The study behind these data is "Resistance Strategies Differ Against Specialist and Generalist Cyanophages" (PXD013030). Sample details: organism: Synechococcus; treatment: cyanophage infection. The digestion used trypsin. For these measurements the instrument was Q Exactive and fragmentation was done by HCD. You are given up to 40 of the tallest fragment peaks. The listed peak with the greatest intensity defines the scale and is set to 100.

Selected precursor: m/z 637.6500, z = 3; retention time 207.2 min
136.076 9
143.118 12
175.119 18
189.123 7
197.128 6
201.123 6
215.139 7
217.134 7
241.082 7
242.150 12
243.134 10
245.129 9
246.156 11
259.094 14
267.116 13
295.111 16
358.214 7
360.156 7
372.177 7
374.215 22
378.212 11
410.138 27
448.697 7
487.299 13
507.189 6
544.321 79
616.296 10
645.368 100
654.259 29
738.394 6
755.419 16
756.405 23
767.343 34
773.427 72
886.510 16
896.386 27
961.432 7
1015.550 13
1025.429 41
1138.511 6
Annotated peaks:
175.119 → y1
215.139 → int. LE-CO
217.134 → int. PF-CO
241.082 → int. EE-H2O
242.150 → int. LQ
243.134 → int. LE
245.129 → int. PF
246.156 → y2
259.094 → int. EE
267.116 → a2
295.111 → b2
358.214 → int. PFL
360.156 → int. FDP
372.177 → int. LEE
374.215 → y3
378.212 → y7-H2O++
410.138 → b3
487.299 → y4
507.189 → b4
544.321 → y5
616.296 → int. PFLEE
645.368 → y6
654.259 → b5
755.419 → y7-H2O
756.405 → y7-NH3
767.343 → b6
773.427 → y7
886.510 → y8
896.386 → b7
961.432 → b8-CH4SO
1015.550 → y9
1025.429 → b8
1138.511 → b9
Top candidate: M(+15.99)FDPFLEELQTGIQAR (confidence 99%)
Monoisotopic mass: 1909.9244 Da; Share of listed intensity explained: 93%; Bonds covered: 14 of 15; Observed mass: 1909.928 Da